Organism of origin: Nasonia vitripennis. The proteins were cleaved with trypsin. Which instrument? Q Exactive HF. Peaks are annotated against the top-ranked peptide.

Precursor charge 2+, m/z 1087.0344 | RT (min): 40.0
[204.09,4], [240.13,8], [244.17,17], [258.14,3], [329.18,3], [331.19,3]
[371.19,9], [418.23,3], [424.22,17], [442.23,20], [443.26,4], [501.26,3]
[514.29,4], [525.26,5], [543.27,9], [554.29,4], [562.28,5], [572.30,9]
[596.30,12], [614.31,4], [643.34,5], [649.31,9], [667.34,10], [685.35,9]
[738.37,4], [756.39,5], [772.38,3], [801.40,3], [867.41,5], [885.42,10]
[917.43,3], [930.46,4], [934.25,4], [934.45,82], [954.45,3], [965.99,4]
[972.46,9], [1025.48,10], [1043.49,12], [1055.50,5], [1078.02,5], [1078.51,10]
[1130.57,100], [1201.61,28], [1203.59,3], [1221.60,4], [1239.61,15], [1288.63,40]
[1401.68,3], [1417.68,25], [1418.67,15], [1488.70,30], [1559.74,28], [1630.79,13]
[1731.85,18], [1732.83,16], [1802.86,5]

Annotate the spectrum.
y2 244.17; int(EKA) 329.18; b3 371.19; y4 418.23; b4-H2O 424.22; b4 442.23; b5-H2O 525.26; b5 543.27; y6 562.28; b6-H2O 596.30; b6 614.31; y7 649.31; b7-H2O 667.34; b7 685.35; b8-H2O 738.37; b8 756.39; b9-H2O 867.41; b9 885.42; y10-NH3 917.43; y10 934.45; b10-H2O 954.45; y21 2+ 965.99; b10 972.46; b11-H2O 1025.48; b11 1043.49; precursor-H2O 2+ 1078.02; precursor-NH3 2+ 1078.51; y12 1130.57; y13 1201.61; b13-H2O 1221.60; b13 1239.61; y14 1288.63; y15 1417.68; y16 1488.70; y17 1559.74; y18 1630.79; y19 1731.85; y20 1802.86

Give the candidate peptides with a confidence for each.
1) (ac)-AEKATAAAESAPVPSTSGSSSPK	99%

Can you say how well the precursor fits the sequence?
m/z calculated: 1087.0346. Resulting error: -0.2 ppm.

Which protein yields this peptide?
H15 domain-containing protein (100120749, A0A7M7GBZ1), residues 2 to 24.

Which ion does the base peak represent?
The peak at m/z 1130.57 is y12: the last 12 residues (PVPSTSGSSSPK), charge 1+.

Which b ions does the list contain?
b3, b4, b5, b6, b7, b8, b9, b10, b11 and b13.